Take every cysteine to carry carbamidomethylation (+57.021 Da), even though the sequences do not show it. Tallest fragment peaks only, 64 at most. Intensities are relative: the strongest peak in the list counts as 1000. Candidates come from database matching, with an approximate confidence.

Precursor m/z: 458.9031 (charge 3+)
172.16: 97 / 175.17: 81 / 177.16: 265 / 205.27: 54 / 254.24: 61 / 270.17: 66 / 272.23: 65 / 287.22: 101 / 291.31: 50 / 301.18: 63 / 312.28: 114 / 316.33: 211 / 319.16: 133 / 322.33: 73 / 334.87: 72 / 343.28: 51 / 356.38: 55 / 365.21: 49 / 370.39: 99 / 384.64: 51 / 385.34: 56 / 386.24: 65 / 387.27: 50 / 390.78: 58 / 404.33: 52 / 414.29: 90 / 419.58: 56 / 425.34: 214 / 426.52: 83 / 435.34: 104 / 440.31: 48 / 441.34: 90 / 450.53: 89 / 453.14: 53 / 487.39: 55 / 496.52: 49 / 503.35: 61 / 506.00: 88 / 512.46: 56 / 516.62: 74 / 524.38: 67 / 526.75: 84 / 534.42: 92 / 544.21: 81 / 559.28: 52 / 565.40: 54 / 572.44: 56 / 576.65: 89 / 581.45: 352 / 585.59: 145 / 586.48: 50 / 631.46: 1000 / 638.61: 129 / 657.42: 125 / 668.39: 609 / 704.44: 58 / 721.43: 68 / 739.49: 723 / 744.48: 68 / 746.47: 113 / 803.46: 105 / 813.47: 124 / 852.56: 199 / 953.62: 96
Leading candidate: GFCGTIASGVIHR (99%)
Elemental formula: C59H95N19O17S
Precursor mass error: +0.0 ppm
Backbone bonds with an ion: 11 of 12
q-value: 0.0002
Measured neutral mass: 1373.687 Da
Stretches of unproven order: G1-F2
Ions assigned: 175.17 = y1, 177.16 = a2, 205.27 = b2, 291.31 = y5 2+, 312.28 = y2, 334.87 = y6 2+, 365.21 = b3, 370.39 = y7 2+, 425.34 = y3, 506.00 = y10 2+, 524.38 = y4, 581.45 = y5, 668.39 = y6, 721.43 = y7-H2O, 739.49 = y7, 852.56 = y8, 953.62 = y9

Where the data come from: Sample details: run type: fraction series; organism: Candidatus Nanohaloarchaeum antarcticus with Halorubrum lacusprofundi (enrichment co-culture); material: cells (whole cell protein extract); extract: SDS-PAGE gel slice, in-gel trypsin digest; fraction: gel slice 52-95 kDa. enzyme=trypsin. The mass spectrometer used for acquisition was Orbitrap Fusion Lumos. The fragment scans are low resolution (about ±0.5 m/z).